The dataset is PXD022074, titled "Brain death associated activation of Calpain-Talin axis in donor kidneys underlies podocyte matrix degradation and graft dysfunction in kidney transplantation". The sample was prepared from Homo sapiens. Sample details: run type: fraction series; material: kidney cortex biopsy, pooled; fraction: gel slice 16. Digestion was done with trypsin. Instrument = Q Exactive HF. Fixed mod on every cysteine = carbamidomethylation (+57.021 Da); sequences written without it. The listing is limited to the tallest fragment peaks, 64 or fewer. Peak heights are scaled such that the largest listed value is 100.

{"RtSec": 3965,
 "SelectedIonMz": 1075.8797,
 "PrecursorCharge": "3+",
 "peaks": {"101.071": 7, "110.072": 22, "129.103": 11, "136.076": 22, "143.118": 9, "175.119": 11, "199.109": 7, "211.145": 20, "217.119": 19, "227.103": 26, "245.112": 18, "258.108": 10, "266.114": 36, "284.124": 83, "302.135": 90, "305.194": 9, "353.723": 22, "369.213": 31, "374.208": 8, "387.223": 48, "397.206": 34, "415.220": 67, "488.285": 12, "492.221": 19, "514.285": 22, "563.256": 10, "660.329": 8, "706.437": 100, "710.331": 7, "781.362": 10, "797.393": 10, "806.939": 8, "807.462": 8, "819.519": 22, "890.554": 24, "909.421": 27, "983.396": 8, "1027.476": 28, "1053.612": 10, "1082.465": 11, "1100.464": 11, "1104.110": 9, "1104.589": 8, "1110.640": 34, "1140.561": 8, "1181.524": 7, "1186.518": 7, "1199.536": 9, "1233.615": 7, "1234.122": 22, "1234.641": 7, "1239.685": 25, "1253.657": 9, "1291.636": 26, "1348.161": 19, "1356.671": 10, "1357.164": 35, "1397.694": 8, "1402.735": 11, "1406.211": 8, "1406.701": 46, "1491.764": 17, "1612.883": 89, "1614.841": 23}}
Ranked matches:
* (+42.01)-TTGIVMDSGDGVTHTVPIYEGYALPHAILR	0.90
Chemical formula: C144H225N37O45S; Precursor error: -0.1 ppm; Intensity explained: 64%; Cleavages seen: 15 of 29; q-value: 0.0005; Observed mass: 3224.617 Da
Interpreted peaks: 706.437 [y6]; 302.135 [b3]; 1612.883 [y14]; 284.124 [b3-H2O]; 415.220 [b4]; 387.223 [a4]; 397.206 [b4-H2O]; 1110.640 [y10]; 227.103 [b2-H2O]; 1239.685 [y11]; 890.554 [y8]; 819.519 [y7]; 353.723 [y6(2+)]; 110.072 [imm. H]; 136.076 [imm. Y]; 514.285 [b5]; 211.145 [internal PI]; 1348.161 [y25-NH3(2+)]; 217.119 [a2]; 245.112 [b2]; 175.119 [y1]; 1402.735 [y12]; 1356.671 [y25(2+)]; 1053.612 [y9]; 1104.110 [y20(2+)]; 305.194 [y5(2+)]; 1406.211 [y26(2+)]; 1397.694 [y26-NH3(2+)]; 806.939 [y14(2+)]; 374.208 [internal PIY]